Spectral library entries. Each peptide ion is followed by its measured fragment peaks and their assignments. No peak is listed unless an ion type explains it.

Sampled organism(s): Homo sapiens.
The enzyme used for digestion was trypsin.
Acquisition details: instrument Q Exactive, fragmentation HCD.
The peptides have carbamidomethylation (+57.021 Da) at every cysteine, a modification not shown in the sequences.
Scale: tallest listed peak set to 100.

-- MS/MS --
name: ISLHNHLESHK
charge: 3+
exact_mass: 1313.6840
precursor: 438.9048
147.11 / 76 <y1>
173.13 / 87 <a2>
183.11 / 58 <b2-18>
201.12 / 30 <b2>
338.19 / 23 <internal SLH>
500.25 / 25 <y4>
501.25 / 59 <y8(2+)>
565.32 / 26 <b5>
592.31 / 29 <y10-18(2+)>
601.31 / 100 <y10(2+)>
613.34 / 22 <y5>
864.44 / 26 <y7>
Confidence in the match: secure, 99%

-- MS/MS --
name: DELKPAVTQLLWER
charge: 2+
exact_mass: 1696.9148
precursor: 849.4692
159.09 / 3 <Imm-W>
175.12 / 10 <y1>
217.08 / 4 <a2>
242.19 / 13 <internal LK>
245.08 / 27 <b2>
358.16 / 7 <b3>
606.84 / 4 <y10(2+)>
670.89 / 7 <y11(2+)>
945.52 / 8 <y7>
1044.59 / 4 <y8>
1115.63 / 4 <y9>
1212.68 / 100 <y10>
1340.78 / 4 <y11>
Confidence in the match: secure, 99%